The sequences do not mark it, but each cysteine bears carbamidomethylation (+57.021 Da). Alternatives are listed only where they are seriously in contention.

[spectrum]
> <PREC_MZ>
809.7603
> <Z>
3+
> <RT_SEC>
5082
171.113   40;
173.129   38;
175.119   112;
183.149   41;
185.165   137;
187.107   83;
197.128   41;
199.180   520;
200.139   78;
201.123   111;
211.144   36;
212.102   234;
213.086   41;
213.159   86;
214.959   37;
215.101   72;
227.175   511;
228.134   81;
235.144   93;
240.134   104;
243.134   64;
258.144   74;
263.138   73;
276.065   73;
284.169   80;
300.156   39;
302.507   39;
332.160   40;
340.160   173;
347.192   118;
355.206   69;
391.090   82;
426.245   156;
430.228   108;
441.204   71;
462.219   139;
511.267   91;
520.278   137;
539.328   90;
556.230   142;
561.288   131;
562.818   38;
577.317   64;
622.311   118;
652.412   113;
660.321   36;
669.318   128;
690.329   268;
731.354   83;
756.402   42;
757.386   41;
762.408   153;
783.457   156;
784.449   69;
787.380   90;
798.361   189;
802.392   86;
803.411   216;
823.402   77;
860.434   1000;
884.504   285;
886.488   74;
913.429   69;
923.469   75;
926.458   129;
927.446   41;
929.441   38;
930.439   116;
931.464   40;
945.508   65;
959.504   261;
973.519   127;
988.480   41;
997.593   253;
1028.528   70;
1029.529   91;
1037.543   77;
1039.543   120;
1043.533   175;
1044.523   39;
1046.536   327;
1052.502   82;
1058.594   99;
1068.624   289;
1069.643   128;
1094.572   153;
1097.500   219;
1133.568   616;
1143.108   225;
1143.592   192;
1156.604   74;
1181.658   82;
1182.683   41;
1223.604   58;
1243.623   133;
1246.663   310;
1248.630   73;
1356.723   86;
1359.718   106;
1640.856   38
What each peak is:
b3 240.134
y2-H2O 258.144
internal-GIE 300.156
internal-PNQ 340.160
y3 347.192
y4 462.219
y5 561.288
internal-PNQTDI 669.318
y6 690.329
y7 803.411
y8 860.434
y9 959.504
y18^2 973.519
y10-H2O 1028.528
y19^2 1037.543
y10 1046.536
y20^2 1094.572
y11 1133.568
Hits:
  AAPNQTDIEKILSSVGIEVDAEK | 0.99
PTMs: none
Formula: C104H175N27O39
Intensity explained: 31%
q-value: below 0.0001
Organism: Nasonia vitripennis

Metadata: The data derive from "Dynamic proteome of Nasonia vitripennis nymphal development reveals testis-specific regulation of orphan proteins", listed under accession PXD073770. This sample is of Nasonia vitripennis origin. The proteins were cleaved with trypsin. These spectra were measured on Q Exactive HF.